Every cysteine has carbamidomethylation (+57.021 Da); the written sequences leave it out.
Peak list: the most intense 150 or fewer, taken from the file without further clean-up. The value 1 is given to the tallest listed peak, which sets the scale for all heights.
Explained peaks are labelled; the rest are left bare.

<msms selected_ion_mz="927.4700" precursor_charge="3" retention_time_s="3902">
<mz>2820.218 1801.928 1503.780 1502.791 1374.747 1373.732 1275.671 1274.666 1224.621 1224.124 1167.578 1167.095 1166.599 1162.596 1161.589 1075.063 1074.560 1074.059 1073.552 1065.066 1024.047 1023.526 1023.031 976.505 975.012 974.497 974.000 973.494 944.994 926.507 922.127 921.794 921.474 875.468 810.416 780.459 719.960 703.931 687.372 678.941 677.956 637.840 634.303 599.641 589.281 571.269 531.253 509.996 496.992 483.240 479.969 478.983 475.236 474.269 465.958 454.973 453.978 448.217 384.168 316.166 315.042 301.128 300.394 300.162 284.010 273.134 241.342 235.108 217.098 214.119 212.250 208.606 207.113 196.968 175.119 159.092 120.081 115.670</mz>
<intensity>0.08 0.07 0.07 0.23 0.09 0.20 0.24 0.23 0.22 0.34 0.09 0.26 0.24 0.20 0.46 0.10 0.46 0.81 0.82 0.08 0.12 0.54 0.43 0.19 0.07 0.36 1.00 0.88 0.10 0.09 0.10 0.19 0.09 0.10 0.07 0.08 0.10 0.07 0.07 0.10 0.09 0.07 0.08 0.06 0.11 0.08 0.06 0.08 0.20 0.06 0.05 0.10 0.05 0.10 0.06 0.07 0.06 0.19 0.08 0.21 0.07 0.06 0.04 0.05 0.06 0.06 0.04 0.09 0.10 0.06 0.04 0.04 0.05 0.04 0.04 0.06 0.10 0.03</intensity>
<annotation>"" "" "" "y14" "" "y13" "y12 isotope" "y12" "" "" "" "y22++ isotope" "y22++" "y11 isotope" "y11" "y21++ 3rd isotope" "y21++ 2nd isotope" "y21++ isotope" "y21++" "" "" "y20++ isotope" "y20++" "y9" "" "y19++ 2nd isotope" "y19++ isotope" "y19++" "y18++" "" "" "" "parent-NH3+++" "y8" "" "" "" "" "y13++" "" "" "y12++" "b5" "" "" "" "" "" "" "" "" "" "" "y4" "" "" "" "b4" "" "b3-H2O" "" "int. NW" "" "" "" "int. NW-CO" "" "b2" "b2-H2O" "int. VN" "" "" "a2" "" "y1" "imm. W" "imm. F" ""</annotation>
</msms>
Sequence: FSVNWTVGDSAIEVINATTGKDELGR at M+1, 0.80; alternatively FSVN[+0.9840]WTVGDSAIEVINATTGKDELGR, 0.10
A deamidated peptide is hard to tell from a heavier isotope of the unmodified one.
Source protein: Double-stranded RNA-specific editase 1 (ADARB1, P78563); Taxon: Homo sapiens; Precursor neutral mass: 2779.388 Da (M+1 peak)

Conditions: Sample origin: Homo sapiens. Peptides were fragmented with HCD.